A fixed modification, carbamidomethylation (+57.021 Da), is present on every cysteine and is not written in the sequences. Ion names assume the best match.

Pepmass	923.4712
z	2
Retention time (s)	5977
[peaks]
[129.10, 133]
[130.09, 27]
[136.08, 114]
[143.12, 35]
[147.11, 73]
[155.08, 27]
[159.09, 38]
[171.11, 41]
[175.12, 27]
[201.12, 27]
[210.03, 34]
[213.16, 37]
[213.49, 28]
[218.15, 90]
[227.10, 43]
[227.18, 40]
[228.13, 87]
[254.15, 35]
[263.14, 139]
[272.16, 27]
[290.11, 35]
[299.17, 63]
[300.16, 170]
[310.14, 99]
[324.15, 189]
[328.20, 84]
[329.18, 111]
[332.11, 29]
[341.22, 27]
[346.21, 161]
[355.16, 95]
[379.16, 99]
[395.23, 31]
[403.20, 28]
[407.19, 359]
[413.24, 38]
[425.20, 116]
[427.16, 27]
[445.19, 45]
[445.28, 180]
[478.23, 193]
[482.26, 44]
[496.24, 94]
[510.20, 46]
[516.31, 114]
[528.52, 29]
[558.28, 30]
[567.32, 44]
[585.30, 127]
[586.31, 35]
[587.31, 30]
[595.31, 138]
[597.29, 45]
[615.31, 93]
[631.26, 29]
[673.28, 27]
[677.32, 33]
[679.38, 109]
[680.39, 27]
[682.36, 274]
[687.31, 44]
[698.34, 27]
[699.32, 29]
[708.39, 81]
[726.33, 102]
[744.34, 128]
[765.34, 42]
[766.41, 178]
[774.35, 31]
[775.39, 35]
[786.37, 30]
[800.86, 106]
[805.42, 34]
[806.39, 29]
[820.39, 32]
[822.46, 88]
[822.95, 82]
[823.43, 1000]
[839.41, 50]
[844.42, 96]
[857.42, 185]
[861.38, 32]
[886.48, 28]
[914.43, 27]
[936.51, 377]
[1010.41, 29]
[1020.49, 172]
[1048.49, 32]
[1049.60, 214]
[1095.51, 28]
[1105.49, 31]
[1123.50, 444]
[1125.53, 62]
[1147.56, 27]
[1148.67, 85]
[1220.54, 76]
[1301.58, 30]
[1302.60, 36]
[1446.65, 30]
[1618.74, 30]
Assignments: 147.11 y1 +K | 218.15 y2 +A | 346.21 y3 +Q | 445.28 y4 +V | 516.31 y5 +A | 679.38 y6 +Y | 766.41 y7 +S | 823.43 y8 +G | 936.51 y9 +L | 1049.60 y10 +L | 1148.67 y11 +V | 822.46 y16(2+) | 129.10 y1-H2O | 130.09 y1-NH3 | 201.12 y2-NH3 | 328.20 y3-H2O | 329.18 y3-NH3 | 805.42 y8-H2O | 299.17 internal-AVQ | 324.15 internal-PPE | 379.16 internal-GSYA | 425.20 internal-PPET | 496.24 internal-PPETA | 595.31 internal-PPETAV | 136.08 imm Y
Candidate: (+42.01)-CPPETAVLLGSYAVQAK
Confidence: almost certain
Mods: acetylation on the N-terminus
Chemical formula: C82H132N20O26S
Monoisotopic mass: 1844.9342 Da
Matched intensity: 44%
Bonds covered: 12 of 16
Taxon: Homo sapiens

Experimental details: Sampled organism(s): Homo sapiens. The sample: material: lung tissue; clinical group: lung adenocarcinoma tumor; method: nanoLC-MS/MS, Q Exactive Plus, data-dependent, label-free. Peptide fragmentation: HCD.